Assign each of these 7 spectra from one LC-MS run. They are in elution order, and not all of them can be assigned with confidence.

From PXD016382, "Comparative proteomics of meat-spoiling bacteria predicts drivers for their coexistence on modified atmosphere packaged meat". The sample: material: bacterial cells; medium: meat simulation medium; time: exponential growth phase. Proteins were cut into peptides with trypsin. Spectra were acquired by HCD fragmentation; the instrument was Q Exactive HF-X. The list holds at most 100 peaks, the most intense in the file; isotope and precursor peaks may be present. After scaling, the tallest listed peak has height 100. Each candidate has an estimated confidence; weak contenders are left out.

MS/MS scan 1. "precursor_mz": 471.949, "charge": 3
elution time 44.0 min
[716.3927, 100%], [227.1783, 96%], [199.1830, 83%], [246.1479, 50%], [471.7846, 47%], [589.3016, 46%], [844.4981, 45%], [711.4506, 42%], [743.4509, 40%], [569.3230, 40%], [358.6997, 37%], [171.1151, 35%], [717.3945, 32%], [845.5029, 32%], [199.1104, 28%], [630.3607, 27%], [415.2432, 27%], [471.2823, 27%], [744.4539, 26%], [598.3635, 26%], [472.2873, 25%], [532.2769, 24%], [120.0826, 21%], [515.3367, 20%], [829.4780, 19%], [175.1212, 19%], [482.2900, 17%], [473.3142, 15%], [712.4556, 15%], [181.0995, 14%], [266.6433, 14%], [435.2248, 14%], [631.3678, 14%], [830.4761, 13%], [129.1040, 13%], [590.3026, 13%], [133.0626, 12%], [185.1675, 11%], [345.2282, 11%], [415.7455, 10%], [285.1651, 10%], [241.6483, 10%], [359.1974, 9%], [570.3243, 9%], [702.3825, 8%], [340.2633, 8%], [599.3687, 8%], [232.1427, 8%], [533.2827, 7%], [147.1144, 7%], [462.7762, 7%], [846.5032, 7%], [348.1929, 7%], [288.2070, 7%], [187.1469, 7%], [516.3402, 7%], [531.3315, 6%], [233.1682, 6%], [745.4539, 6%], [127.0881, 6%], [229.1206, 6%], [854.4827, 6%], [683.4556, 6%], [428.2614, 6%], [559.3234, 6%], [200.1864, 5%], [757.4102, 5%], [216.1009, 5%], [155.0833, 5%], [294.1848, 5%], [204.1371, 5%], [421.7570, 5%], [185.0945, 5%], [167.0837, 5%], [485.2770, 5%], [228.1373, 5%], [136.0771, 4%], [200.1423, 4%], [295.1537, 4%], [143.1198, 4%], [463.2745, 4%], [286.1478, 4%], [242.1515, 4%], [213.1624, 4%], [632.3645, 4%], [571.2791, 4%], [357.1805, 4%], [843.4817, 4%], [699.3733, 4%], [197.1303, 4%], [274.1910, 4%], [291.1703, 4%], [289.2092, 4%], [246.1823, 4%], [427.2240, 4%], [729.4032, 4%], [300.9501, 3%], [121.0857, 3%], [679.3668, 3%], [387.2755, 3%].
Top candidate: KGEIIGLIGPSGSGK at M+1
How sure: secure, 99%
Other possibilities: none found
Modifications: none
Monoisotopic mass: 1411.8035 Da
Share of listed intensity explained: 18%
Precursor neutral mass: 1412.825 Da (M+1 peak)
Fragment annotation: 129.1040 y1-H2O | 147.1144 y1 | 204.1371 y2 | 266.6433 y6(2+) | 286.1478 y7-H2O(2+) | 291.1703 y3 | 295.1537 y7(2+) | 348.1929 y4 | 428.2614 b4 | 435.2248 y5 | 532.2769 y6 | 533.2827 y6+i | 589.3016 y7 | 590.3026 y7+i | 598.3635 b6 | 599.3687 b6+i | 683.4556 a7 | 702.3825 y8 | 711.4506 b7 | 712.4556 b7+i | 854.4827 y10-H2O

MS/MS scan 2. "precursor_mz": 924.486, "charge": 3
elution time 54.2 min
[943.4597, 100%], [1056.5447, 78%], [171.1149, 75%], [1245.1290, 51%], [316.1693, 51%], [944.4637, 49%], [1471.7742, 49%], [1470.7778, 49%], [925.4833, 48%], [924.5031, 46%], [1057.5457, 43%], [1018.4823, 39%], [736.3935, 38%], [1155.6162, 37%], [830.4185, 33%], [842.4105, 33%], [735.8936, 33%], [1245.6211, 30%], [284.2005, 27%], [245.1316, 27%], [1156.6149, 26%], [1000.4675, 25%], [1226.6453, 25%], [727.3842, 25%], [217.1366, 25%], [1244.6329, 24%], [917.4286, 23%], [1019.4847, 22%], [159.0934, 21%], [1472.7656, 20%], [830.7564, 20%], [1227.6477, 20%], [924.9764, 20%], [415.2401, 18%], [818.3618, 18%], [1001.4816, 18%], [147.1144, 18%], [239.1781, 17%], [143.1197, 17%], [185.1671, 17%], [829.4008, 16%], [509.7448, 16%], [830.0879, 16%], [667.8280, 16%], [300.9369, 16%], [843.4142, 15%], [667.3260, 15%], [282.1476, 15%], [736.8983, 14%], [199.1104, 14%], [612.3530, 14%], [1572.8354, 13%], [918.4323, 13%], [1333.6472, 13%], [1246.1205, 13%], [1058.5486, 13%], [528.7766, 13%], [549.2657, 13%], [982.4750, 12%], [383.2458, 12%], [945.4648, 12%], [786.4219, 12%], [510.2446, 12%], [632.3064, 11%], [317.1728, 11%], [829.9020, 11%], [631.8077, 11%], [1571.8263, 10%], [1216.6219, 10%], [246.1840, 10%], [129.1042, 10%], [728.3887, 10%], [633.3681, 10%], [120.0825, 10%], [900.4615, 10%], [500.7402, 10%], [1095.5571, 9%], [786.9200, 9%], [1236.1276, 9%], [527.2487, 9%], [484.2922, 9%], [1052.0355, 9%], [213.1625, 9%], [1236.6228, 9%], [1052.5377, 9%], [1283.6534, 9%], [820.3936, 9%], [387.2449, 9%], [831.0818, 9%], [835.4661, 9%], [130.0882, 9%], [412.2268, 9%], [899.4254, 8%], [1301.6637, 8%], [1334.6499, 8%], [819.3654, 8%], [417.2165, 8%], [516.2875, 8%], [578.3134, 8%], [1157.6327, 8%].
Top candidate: VAIPTTSGTGSEVTPFAVITDDQTHVK
How sure: secure, 99%
Other possibilities: none found
Modifications: none
Monoisotopic mass: 2770.4025 Da
Share of listed intensity explained: 68%
Precursor neutral mass: 2770.436 Da
Fragment annotation: 120.0825 Imm-F | 129.1042 y1-H2O | 130.0882 y1-NH3 | 143.1197 a2 | 147.1144 y1 | 171.1149 b2 | 185.1671 internal VI-CO | 199.1104 internal PT | 213.1625 internal VI | 217.1366 internal PF-CO | 245.1316 internal PF | 246.1840 y2 | 284.2005 b3 | 316.1693 internal PFA | 317.1728 internal PFA+i | 383.2458 y3 | 415.2401 internal PFAV | 417.2165 internal TPFA | 484.2922 y4 | 528.7766 y9(2+) | 578.3134 y10(2+) | 612.3530 y5 | 727.3842 y6 | 728.3887 y6+i | 735.8936 y13(2+) | 736.3935 y13(2+)+i | 736.8983 y13(2+)+2i | 786.4219 y14(2+) | 786.9200 y14(2+)+i | 830.0879 y24(3+) | 830.4185 y24(3+)+i | 830.7564 y24(3+)+2i | 842.4105 y7 | 843.4142 y7+i | 900.4615 y16(2+) | 943.4597 y8 | 944.4637 y8+i | 945.4648 y8+2i | 1056.5447 y9 | 1057.5457 y9+i | 1058.5486 y9+2i | 1155.6162 y10 | 1156.6149 y10+i | 1226.6453 y11 | 1227.6477 y11+i | 1236.1276 y24-NH3(2+) | 1236.6228 y24-NH3(2+)+i | 1244.6329 y24(2+) | 1245.1290 y24(2+)+i | 1245.6211 y24(2+)+2i | 1246.1205 y24(2+)+3i | 1283.6534 b14-H2O | 1301.6637 b14 | 1470.7778 y13 | 1471.7742 y13+i | 1472.7656 y13+2i | 1571.8263 y14 | 1572.8354 y14+i

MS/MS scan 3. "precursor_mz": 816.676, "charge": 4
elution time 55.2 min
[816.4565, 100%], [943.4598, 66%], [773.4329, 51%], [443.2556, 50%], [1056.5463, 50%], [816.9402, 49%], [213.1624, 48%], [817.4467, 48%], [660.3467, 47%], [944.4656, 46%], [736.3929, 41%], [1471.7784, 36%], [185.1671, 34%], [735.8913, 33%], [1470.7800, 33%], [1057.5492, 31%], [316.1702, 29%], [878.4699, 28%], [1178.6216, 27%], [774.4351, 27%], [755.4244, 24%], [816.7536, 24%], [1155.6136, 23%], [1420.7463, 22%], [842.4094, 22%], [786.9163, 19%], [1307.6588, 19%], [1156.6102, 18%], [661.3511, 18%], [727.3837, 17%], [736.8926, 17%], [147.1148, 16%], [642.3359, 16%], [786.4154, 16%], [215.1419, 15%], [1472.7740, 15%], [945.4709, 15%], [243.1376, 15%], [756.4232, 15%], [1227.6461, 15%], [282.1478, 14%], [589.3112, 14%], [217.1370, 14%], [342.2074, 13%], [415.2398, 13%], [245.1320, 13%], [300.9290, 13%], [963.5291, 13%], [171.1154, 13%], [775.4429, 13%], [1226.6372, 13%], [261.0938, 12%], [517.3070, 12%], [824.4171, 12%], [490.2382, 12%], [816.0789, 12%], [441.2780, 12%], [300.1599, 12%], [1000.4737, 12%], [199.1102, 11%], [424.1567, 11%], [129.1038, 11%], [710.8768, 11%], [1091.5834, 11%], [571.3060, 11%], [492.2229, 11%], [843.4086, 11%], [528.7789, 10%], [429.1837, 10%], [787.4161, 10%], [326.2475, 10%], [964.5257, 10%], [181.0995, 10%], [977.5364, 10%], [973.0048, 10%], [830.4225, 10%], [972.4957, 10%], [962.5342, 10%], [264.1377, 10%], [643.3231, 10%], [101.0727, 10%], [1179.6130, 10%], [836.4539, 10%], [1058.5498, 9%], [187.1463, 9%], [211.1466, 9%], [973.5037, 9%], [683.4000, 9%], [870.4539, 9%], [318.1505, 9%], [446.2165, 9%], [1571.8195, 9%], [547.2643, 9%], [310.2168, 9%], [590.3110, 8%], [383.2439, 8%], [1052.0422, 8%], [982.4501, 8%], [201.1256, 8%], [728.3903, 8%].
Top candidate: LTQM[Oxidation]VAIPTTSGTGSEVTPFAVITDDQTHVK at M+3
How sure: secure, 99%
Other possibilities: none found
Modifications: oxidation on M4
Monoisotopic mass: 3259.6282 Da
Share of listed intensity explained: 55%
Precursor neutral mass: 3262.675 Da (M+3 peak)
Fragment annotation: 101.0727 Imm-Q | 129.1038 y1-H2O | 147.1148 y1 | 187.1463 a2 | 215.1419 b2 | 282.1478 internal PTT-H2O | 300.1599 internal PTT | 316.1702 internal PFA | 318.1505 internal M[Oxidation]VA | 383.2439 y3 | 415.2398 internal PFAV | 490.2382 b4 | 528.7789 y9(2+) | 571.3060 b5-H2O | 589.3112 b5 | 590.3110 b5+i | 642.3359 b6-H2O | 643.3231 b6-NH3 | 660.3467 b6 | 661.3511 b6+i | 727.3837 y6 | 728.3903 y6+i | 735.8913 y13(2+) | 736.3929 y13(2+)+i | 736.8926 y13(2+)+2i | 755.4244 b7-H2O | 756.4232 b7-H2O+i | 773.4329 b7 | 774.4351 b7+i | 775.4429 b7+2i | 786.4154 y14(2+) | 786.9163 y14(2+)+i | 787.4161 y14(2+)+2i | 842.4094 y7 | 843.4086 y7+i | 943.4598 y8 | 944.4656 y8+i | 945.4709 y8+2i | 972.4957 y18(2+) | 973.0048 y18(2+)+i | 973.5037 y18(2+)+2i | 1056.5463 y9 | 1057.5492 y9+i | 1058.5498 y9+2i | 1155.6136 y10 | 1156.6102 y10+i | 1226.6372 y11 | 1227.6461 y11+i | 1470.7800 y13 | 1471.7784 y13+i | 1472.7740 y13+2i | 1571.8195 y14

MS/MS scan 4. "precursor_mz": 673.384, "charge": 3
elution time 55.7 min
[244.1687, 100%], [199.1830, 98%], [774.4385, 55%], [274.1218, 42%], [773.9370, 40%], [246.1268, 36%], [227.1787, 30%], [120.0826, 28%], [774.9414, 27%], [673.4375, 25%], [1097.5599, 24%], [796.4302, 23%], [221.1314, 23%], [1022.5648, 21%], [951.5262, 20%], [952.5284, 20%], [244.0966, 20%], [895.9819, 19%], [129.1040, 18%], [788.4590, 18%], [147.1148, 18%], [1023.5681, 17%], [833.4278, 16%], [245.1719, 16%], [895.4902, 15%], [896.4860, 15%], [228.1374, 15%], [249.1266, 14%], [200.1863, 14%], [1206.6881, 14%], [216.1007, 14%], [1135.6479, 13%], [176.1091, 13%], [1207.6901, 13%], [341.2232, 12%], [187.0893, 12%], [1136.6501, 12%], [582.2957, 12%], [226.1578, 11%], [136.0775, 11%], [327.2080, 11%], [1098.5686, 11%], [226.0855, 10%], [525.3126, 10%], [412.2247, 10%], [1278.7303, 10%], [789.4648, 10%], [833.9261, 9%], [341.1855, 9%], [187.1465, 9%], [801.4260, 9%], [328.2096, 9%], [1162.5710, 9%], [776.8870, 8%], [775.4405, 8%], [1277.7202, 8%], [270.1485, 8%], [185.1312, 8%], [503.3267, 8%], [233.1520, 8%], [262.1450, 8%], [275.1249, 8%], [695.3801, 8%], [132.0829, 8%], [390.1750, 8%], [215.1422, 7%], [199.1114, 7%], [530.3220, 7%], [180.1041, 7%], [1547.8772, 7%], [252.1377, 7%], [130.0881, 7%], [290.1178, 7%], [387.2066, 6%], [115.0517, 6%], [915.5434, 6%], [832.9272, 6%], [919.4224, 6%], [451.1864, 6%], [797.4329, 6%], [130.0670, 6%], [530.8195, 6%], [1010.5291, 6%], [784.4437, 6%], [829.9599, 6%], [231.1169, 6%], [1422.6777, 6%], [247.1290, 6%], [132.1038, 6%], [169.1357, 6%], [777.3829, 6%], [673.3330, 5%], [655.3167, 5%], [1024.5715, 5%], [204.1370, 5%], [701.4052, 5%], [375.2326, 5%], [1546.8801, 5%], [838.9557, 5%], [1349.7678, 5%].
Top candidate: IINEPTAAALAYGLDKLDK at M+2
How sure: secure, 99%
Other possibilities: none found
Modifications: none
Monoisotopic mass: 2015.0939 Da
Share of listed intensity explained: 45%
Precursor neutral mass: 2017.130 Da (M+2 peak)
Fragment annotation: 129.1040 y1-H2O | 130.0881 y1-NH3 | 136.0775 Imm-Y | 147.1148 y1 | 199.1830 a2 | 200.1863 a2+i | 227.1787 b2 | 252.1377 internal PTA-H2O | 262.1450 y2 | 270.1485 internal PTA | 327.2080 internal AAAL | 341.1855 internal PTAA | 341.2232 b3 | 375.2326 y3 | 412.2247 internal PTAAA | 503.3267 y4 | 525.3126 internal PTAAAL | 773.9370 y15(2+) | 774.4385 y15(2+)+i | 774.9414 y15(2+)+2i | 775.4405 y15(2+)+3i | 788.4590 y7 | 789.4648 y7+i | 895.4902 y17(2+) | 951.5262 y8 | 952.5284 y8+i | 1022.5648 y9 | 1023.5681 y9+i | 1024.5715 y9+2i | 1135.6479 y10 | 1136.6501 y10+i | 1206.6881 y11 | 1207.6901 y11+i | 1277.7202 y12 | 1278.7303 y12+i | 1546.8801 y15 | 1547.8772 y15+i

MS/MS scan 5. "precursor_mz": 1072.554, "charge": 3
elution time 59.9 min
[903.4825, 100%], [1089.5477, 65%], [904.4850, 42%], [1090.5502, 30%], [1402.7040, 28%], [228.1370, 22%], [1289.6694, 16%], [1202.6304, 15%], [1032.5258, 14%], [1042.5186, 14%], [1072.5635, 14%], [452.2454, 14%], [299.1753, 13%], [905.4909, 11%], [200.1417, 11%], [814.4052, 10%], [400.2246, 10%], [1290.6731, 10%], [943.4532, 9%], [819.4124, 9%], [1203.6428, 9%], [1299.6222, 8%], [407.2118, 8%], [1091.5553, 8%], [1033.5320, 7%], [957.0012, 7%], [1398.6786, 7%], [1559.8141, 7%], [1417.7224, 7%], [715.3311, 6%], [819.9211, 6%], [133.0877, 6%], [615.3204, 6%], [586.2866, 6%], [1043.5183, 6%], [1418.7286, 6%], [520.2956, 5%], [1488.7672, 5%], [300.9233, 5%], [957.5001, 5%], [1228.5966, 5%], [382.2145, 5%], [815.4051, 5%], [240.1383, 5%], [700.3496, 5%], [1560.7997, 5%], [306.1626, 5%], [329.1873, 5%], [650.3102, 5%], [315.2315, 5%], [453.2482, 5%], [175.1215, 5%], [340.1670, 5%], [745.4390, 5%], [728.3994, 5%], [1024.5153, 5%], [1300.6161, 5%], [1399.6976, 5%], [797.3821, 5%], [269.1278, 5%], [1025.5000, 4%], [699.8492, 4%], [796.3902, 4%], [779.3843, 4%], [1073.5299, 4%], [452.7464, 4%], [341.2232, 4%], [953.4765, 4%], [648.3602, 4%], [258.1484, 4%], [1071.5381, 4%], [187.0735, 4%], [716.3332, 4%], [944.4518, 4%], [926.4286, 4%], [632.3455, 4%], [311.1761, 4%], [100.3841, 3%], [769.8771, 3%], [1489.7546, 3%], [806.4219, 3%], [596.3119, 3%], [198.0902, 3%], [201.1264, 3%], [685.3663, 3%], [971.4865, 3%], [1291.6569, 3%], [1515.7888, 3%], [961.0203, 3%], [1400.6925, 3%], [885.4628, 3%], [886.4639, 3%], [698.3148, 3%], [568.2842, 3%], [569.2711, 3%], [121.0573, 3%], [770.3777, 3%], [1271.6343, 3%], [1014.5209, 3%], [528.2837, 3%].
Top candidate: NLATGEEVEVGEAVGTVAAQSIGEPGTQLTMR at M+1
How sure: secure, 99%
Other possibilities: none found
Modifications: none
Monoisotopic mass: 3213.5823 Da
Share of listed intensity explained: 75%
Precursor neutral mass: 3214.640 Da (M+1 peak)
Fragment annotation: 175.1215 y1 | 187.0735 internal GE | 200.1417 a2 | 201.1264 internal TV | 228.1370 b2 | 240.1383 internal VGT-H2O | 258.1484 internal VGT | 299.1753 b3 | 306.1626 y2 | 311.1761 internal QSI-H2O | 329.1873 internal QSI | 382.2145 b4-H2O | 400.2246 b4 | 407.2118 y3 | 452.2454 y8(2+) | 452.7464 y8(2+)+i | 520.2956 y4 | 568.2842 b6-H2O | 586.2866 b6 | 648.3602 y5 | 698.3148 b7-NH3 | 715.3311 b7 | 716.3332 b7+i | 796.3902 b8-H2O | 797.3821 b8-NH3 | 806.4219 y7 | 814.4052 b8 | 815.4051 b8+i | 885.4628 y8-H2O | 886.4639 y8-H2O+i | 903.4825 y8 | 904.4850 y8+i | 905.4909 y8+2i | 926.4286 b9-NH3 | 943.4532 b9 | 944.4518 b9+i | 1014.5209 y9-H2O | 1024.5153 b10-H2O | 1025.5000 b10-NH3 | 1032.5258 y9 | 1033.5320 y9+i | 1042.5186 b10 | 1043.5183 b10+i | 1089.5477 y10 | 1090.5502 y10+i | 1091.5553 y10+2i | 1202.6304 y11 | 1203.6428 y11+i | 1228.5966 b12 | 1271.6343 a13 | 1289.6694 y12 | 1290.6731 y12+i | 1299.6222 b13 | 1300.6161 b13+i | 1398.6786 b14 | 1417.7224 y13 | 1418.7286 y13+i | 1488.7672 y14 | 1559.8141 y15

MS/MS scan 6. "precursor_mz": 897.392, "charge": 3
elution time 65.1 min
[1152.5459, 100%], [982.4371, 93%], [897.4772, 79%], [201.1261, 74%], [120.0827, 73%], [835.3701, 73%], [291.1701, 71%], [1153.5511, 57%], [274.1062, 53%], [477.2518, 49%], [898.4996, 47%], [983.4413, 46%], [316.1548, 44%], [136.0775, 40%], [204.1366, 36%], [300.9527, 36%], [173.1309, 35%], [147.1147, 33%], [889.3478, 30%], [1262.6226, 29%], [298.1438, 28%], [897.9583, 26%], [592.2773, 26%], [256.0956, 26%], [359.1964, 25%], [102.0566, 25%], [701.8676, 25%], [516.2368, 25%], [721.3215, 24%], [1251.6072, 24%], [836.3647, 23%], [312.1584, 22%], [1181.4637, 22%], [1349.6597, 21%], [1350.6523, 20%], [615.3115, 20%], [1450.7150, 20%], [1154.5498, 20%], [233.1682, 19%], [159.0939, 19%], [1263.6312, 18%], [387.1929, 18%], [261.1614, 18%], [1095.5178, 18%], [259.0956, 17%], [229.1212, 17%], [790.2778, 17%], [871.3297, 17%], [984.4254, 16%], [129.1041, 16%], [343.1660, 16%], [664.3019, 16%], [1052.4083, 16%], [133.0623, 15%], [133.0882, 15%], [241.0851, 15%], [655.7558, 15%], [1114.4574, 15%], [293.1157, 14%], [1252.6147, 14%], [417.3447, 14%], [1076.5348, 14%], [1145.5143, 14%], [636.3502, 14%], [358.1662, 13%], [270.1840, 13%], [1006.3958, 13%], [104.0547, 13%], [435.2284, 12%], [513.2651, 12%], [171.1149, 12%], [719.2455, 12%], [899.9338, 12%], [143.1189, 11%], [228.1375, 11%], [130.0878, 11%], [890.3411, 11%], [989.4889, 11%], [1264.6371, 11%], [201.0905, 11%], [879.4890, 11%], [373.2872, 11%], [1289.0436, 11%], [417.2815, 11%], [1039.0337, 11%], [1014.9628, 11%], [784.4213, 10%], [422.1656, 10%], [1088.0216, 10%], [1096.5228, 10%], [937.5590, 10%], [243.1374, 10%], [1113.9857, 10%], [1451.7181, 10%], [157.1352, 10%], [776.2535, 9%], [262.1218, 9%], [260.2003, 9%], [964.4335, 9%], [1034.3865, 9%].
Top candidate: ISDFGMDVYEEEVGLFNEDWSGK, carrying an aluminium ion in place of three protons (+23.958 Da) at an undetermined site
How sure: probable, 90%
Other possibilities: none found
Precursor neutral mass: 2689.154 Da
Fragment annotation: 102.0566 Imm-E | 104.0547 Imm-M | 120.0827 Imm-F | 129.1041 y1-H2O | 130.0878 y1-NH3 | 136.0775 Imm-Y | 143.1189 internal GL-CO | 147.1147 y1 | 159.0939 Imm-W | 171.1149 internal GL | 173.1309 a2 | 201.1261 b2 | 204.1366 y2 | 229.1212 internal EV | 233.1682 internal LF-CO | 241.0851 internal EE-H2O | 259.0956 internal EE | 261.1614 internal LF | 262.1218 internal FN | 270.1840 internal VGL | 291.1701 y3 | 293.1157 internal YE | 298.1438 b3-H2O | 316.1548 b3 | 358.1662 internal EEV | 477.2518 y4 | 592.2773 y5 | 721.3215 y6 | 790.2778 b7 | 835.3701 y7 | 871.3297 b8-H2O | 889.3478 b8 | 982.4371 y8 | 983.4413 y8+i | 1034.3865 b9-H2O | 1052.4083 b9 | 1095.5178 y9 | 1096.5228 y9+i | 1114.4574 y19(2+) | 1152.5459 y10 | 1153.5511 y10+i | 1154.5498 y10+2i | 1181.4637 b10 | 1251.6072 y11 | 1252.6147 y11+i | 1289.0436 y22(2+)

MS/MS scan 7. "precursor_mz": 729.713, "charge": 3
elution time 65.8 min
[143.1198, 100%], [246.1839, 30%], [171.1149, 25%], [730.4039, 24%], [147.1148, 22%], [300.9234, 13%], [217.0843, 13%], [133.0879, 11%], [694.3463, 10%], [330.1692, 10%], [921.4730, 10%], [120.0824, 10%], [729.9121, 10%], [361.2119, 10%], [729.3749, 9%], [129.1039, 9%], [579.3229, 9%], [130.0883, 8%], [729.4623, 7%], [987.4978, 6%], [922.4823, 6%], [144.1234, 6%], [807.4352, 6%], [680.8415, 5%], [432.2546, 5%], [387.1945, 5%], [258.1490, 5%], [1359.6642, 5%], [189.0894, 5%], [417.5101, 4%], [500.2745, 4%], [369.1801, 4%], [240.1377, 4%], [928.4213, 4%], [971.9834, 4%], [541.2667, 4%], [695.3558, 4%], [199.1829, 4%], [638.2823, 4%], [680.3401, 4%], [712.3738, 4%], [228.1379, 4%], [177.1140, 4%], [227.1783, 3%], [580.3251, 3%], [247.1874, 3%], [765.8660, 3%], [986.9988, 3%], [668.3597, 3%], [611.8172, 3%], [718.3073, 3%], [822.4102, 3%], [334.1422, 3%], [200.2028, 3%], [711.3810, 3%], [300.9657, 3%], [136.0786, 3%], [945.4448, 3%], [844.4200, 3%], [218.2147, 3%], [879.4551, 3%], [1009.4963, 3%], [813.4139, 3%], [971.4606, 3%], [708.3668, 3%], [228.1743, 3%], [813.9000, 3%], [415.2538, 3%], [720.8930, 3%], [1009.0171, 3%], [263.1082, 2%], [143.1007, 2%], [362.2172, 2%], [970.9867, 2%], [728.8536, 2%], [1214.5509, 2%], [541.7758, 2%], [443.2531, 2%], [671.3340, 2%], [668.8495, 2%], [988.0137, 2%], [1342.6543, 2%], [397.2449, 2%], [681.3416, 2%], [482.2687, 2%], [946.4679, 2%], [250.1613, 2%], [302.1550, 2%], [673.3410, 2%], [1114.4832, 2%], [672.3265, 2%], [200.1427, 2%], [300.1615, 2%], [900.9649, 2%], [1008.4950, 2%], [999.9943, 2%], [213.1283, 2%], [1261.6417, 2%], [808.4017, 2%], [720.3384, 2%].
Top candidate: unknown
Precursor neutral mass: 2186.117 Da